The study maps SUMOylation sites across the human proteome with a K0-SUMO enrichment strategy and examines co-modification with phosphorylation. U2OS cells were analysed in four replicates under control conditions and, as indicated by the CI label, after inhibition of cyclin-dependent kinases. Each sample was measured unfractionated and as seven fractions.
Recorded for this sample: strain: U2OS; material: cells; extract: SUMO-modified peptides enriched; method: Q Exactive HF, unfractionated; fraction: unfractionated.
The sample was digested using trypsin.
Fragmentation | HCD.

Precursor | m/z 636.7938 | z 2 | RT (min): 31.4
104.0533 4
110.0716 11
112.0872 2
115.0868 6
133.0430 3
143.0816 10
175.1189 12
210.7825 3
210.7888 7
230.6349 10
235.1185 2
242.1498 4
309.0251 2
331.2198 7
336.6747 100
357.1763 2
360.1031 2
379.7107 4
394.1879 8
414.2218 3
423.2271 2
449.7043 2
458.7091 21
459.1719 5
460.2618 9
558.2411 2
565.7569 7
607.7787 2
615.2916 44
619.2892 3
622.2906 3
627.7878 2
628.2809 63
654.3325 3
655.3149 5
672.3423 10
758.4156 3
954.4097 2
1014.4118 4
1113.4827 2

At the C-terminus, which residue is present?
Arginine, symbol R.

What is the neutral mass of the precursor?
Multiplying (m/z − 1.00728) by 2 gives a neutral mass of 1271.573 Da.

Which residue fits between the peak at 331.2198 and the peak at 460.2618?
For a gap of 129.0420, the match is glutamate (E), with residue mass 129.0426.

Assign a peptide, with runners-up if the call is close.
- [+43.0058]-VVDEDPDERR | 99%

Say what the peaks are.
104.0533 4 ?
110.0716 11 ?
112.0872 2 immonium R-NH3
115.0868 6 a1
133.0430 3 ?
143.0816 10 b1
175.1189 12 y1
210.7825 3 ?
210.7888 7 ?
230.6349 10 ?
235.1185 2 ?
242.1498 4 b2
309.0251 2 ?
331.2198 7 y2
336.6747 100 y5^2
357.1763 2 b3
360.1031 2 int DED
379.7107 4 ?
394.1879 8 y6^2
414.2218 3 ?
423.2271 2 ?
449.7043 2 y7-H2O^2
458.7091 21 y7^2
459.1719 5 int VDED
460.2618 9 y3
558.2411 2 ?
565.7569 7 y9^2
607.7787 2 ?
615.2916 44 ?
619.2892 3 ?
622.2906 3 ?
627.7878 2 prec-H2O^2
628.2809 63 prec-NH3^2
654.3325 3 y5-H2O
655.3149 5 y5-NH3
672.3423 10 y5
758.4156 3 ?
954.4097 2 ?
1014.4118 4 y8-NH3
1113.4827 2 y9-NH3

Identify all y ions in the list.
y1, y2, y3, y5, y6, y7 and y9.